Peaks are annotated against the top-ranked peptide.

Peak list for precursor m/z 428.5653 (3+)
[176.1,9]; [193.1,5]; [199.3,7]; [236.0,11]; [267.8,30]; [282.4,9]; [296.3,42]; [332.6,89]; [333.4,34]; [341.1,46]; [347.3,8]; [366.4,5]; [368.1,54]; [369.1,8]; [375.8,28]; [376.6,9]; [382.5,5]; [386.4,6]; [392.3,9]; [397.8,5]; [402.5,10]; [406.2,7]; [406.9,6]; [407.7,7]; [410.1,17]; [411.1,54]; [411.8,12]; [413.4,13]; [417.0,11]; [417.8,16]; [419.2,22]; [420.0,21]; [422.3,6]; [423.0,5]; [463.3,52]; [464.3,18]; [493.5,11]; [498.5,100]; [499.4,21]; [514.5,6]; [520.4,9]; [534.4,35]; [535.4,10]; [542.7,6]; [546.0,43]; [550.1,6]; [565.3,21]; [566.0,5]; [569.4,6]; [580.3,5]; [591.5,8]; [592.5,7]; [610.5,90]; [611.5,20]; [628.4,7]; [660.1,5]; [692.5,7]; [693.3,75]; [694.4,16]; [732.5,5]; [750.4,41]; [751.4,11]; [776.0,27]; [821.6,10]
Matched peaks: 693.3 (y6), 347.3 (y6(2+)), 750.4 (y7), 375.8 (y7(2+)), 821.6 (y8), 411.1 (y8(2+)), 463.3 (b4), 534.4 (b5), 591.5 (b6), 296.3 (b6(2+)), 565.3 (b11(2+)), 464.3 (b4 iso1), 535.4 (b5 iso1), 694.4 (y6 iso1), 751.4 (y7 iso1)
Peptide: AYDIAGSTK(+8.01)DVK(+8.01)
Assignment confidence: about even, 40%
Precursor neutral mass: 1282.674 Da

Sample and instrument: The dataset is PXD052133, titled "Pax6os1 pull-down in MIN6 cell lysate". Organism(s): Mus musculus. Sample conditions: strain: MIN6; material: cell lysate; treatment: RNA pull-down; bait: Pax6os1 (heavy) mixed with Slc16a1 3' UTR control (light). The proteins had been digested by trypsin. Instrument used: Orbitrap Fusion. Fragmentation used: CID. The fragment scans are low resolution (about ±0.5 m/z).